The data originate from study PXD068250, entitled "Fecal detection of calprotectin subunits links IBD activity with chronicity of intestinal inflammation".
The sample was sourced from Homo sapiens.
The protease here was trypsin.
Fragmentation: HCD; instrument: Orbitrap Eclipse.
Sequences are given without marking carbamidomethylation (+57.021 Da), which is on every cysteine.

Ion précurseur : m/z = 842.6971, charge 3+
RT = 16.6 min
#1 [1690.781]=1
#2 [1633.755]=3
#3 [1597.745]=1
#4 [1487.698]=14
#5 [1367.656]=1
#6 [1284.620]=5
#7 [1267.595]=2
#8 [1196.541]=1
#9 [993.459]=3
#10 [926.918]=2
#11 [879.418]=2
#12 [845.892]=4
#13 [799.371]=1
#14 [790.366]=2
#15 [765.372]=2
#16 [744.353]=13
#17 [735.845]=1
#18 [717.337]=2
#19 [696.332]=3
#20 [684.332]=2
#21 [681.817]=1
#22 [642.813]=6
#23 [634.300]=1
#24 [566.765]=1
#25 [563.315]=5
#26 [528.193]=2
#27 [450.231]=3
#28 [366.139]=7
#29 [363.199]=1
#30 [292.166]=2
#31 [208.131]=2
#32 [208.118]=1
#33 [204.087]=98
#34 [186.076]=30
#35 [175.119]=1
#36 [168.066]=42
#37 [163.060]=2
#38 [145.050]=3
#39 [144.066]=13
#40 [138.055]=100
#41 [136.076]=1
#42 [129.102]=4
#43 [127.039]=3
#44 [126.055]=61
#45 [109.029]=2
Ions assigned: 175.119: y1 | 363.199: y3 | 450.231: y4 | 563.315: y5 | 765.372: y7 | 879.418: y8 | 993.459: y9 | 292.166: b2 | 138.055: oxonium HexNAc fragment | 144.066: oxonium HexNAc fragment | 168.066: oxonium HexNAc-2H2O | 186.076: oxonium HexNAc-H2O | 204.087: oxonium HexNAc | 366.139: oxonium HexHexNAc | 528.193: oxonium Hex2HexNAc | 642.813: Y0++ | 744.353: Y1++ | 845.892: Y2++ | 926.918: Y3++ | 1284.620: Y0 | 1487.698: Y1 | 1633.755: Y1+Fuc | 1690.781: Y2 | 136.076: immonium Y
Rank 1: YKN(HexNAc3Hex3Fuc1)NSDISSTR
Assignment confidence: very likely
Other candidates: nothing close
PTMs: an N-glycan of composition HexNAc3Hex3Fuc1 on N3 | Elemental formula: C100H164N20O55 | Calculated monoisotopic mass: 2525.0651 Da | Precursor mass error: +1.7 ppm | Cleavages seen: 7 of 10 | Protein match: Immunoglobulin heavy constant mu (IGHM, P01871) | Measured neutral mass: 2525.069 Da